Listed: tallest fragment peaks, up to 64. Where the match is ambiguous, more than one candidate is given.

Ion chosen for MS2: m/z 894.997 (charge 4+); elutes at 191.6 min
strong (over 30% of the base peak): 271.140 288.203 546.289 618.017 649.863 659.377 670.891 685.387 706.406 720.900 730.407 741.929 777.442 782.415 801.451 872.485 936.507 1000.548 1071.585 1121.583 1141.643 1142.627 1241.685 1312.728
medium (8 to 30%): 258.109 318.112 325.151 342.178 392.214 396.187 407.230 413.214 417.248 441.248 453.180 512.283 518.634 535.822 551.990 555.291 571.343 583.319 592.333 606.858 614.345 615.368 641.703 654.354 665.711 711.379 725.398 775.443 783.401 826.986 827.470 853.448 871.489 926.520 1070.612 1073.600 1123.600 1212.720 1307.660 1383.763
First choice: LPVSLAGHPVVAAQAAAVQAAAAQAAVAAQAAALEQ(+0.98)LR with an M+1 precursor (90%)
Share of listed intensity explained: 55% | Bonds covered: 23 of 37 | Protein: AT-rich interactive domain-containing protein 3A (ARID3A, Q99856) | Protein positions: 413-450 | Precursor neutral mass: 3575.959 Da (M+1 peak)
Peaks accounted for:
| m/z | ion |
|---|---|
| 271.140 | int AAQ |
| 288.203 | y2 |
| 342.178 | int AAQA |
| 417.248 | y3 |
| 535.822 | b11 2+ |
| 546.289 | y4 |
| 571.343 | b12 2+ |
| 606.858 | b13 2+ |
| 659.377 | y5 |
| 670.891 | b14 2+ |
| 706.406 | b15 2+ |
| 730.407 | y6 |
| 741.929 | b16 2+ |
| 775.443 | b8 |
| 777.442 | b17 2+ |
| 801.451 | y7 |
| 826.986 | b18 2+ |
| 872.485 | b9 |
| 926.520 | b20 2+ |
| 1000.548 | y9 |
| 1071.585 | y10 |
| 1142.627 | y11 |
| 1212.720 | b13 |
| 1241.685 | y12 |
| 1312.728 | y13 |
| 1383.763 | y14 |

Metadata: Protein digestion was performed with trypsin. Data were collected with HCD fragmentation on Q Exactive HF.